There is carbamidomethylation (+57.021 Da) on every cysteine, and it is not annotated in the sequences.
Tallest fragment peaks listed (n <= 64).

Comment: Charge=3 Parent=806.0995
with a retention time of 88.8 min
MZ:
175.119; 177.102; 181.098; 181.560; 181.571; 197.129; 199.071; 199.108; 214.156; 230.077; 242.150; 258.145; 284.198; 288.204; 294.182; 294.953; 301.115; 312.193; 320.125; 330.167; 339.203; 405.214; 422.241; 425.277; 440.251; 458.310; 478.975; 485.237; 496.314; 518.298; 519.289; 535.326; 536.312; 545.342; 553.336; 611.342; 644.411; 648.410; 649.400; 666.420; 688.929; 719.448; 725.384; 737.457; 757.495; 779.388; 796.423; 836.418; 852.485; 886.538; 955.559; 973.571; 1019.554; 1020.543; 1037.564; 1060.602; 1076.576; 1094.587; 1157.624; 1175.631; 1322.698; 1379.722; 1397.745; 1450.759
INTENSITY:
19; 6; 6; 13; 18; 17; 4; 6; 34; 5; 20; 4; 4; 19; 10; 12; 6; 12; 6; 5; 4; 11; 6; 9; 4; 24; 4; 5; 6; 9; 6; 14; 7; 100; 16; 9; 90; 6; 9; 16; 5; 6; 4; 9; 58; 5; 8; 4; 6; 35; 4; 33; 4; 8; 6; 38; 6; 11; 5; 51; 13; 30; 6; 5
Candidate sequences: {"QLPTILADNAGFDSSELVSK(+42.01)LR": 0.99}
Elemental formula: C106H174N28O36 | Precursor error: +5.0 ppm | Explained intensity: 85% | Taxon: Saccharomyces cerevisiae | Precursor neutral mass: 2415.277 Da | Order not shown by the fragments: Q1-L2
Peak labels:
175.12  y1
181.10  int PT-H2O
199.11  int PT
214.16  a2
230.08  int DN
242.15  b2
258.15  int SK(+42.01)
284.20  int K(+42.01)L
288.20  y2
294.18  int LPT-H2O
301.12  int ADN
312.19  int LPT
320.13  int GFD
330.17  int SEL
339.20  b3
422.24  b4-H2O
425.28  int LPTI
440.25  b4
458.31  y3
496.31  int PTILA
535.33  b5-H2O
536.31  b5-NH3
545.34  y4
553.34  b5
611.34  int PTILAD
644.41  y5
648.41  b6-H2O
649.40  b6-NH3
666.42  b6
719.45  b7-H2O
737.46  b7
757.50  y6
852.49  b8
886.54  y7
955.56  y8-H2O
973.57  y8
1019.55  b10-H2O
1020.54  b10-NH3
1037.56  b10
1060.60  y9
1076.58  b11-H2O
1094.59  b11
1157.62  y10-H2O
1175.63  y10
1322.70  y11
1379.72  y12
1450.76  y13

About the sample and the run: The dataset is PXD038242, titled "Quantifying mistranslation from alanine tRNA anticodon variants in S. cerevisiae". Species sampled: Saccharomyces cerevisiae. Experimental condition: material: cells; medium: medium lacking leucine and uracil. Proteins were subjected to digestion with trypsin. Fragmentation was carried out by HCD, with Orbitrap Eclipse as the instrument.